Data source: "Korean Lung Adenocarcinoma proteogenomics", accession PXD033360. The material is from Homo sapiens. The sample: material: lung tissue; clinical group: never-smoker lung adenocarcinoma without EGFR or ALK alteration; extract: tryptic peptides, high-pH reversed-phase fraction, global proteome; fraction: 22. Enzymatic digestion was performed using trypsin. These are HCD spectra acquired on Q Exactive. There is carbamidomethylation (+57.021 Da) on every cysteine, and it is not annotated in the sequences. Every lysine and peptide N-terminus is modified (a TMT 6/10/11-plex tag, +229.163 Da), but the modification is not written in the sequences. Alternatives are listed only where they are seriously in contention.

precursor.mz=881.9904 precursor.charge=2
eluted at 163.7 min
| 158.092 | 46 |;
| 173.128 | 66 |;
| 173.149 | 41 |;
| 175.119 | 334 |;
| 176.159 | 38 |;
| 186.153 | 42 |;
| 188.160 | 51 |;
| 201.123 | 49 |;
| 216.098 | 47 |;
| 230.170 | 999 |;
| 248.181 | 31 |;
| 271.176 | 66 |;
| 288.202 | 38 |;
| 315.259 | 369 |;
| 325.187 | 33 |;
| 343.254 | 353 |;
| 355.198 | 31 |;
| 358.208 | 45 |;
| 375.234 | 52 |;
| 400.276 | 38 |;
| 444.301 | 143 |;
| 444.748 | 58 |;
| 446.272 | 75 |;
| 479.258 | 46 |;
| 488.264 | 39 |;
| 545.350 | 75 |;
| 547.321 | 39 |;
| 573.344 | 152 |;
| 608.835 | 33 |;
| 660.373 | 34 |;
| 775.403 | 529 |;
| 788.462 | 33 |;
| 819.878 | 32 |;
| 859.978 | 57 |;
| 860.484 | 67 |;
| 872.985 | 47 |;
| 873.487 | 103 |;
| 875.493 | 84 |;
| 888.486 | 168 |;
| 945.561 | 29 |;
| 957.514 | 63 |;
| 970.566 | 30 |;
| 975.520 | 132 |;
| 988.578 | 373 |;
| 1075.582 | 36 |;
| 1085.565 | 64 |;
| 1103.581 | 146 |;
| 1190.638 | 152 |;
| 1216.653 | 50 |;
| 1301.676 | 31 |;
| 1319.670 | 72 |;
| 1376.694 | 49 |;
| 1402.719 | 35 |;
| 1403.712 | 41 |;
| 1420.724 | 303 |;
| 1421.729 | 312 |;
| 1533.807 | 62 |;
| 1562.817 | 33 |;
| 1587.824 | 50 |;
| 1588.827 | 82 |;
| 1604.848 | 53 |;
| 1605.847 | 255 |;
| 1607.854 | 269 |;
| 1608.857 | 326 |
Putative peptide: ITESDLSQLTASIR
Posterior probability: 0.99
Modifications: only the fixed ones | Chemical formula: C72[13C]4H132N19[15N]O27 | Error: -0.7 ppm | Matched intensity: 74% | Cleavages seen: 13 of 13 | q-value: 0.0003 | Protein match: Filamin-C (FLNC, Q14315) | Organism: Homo sapiens
Peak assignments: 158.092 y(1)-NH3, 173.128 int. LS-CO, 175.119 y(1), 201.123 int. LS, 216.098 int. SQ, 230.170 cleaved tag, 271.176 y(2)-NH3, 288.202 y(2), 315.259 a(1), 343.254 b(1), 358.208 y(3)-NH3, 375.234 y(3), 444.301 b(2), 446.272 y(4), 545.350 a(3), 547.321 y(5), 573.344 b(3), 660.373 b(4), 775.403 b(5), 788.462 y(7), 872.985 parent-H2O++, 875.493 y(8), 888.486 b(6), 957.514 b(7)-H2O, 970.566 y(9)-H2O, 975.520 b(7), 988.578 y(9), 1075.582 a(8), 1085.565 b(8)-H2O, 1103.581 b(8), 1190.638 y(11), 1216.653 b(9), 1301.676 y(12)-H2O, 1319.670 y(12), 1402.719 y(13)-H2O, 1403.712 y(13)-NH3, 1420.724 y(13), 1421.729 y(13) iso1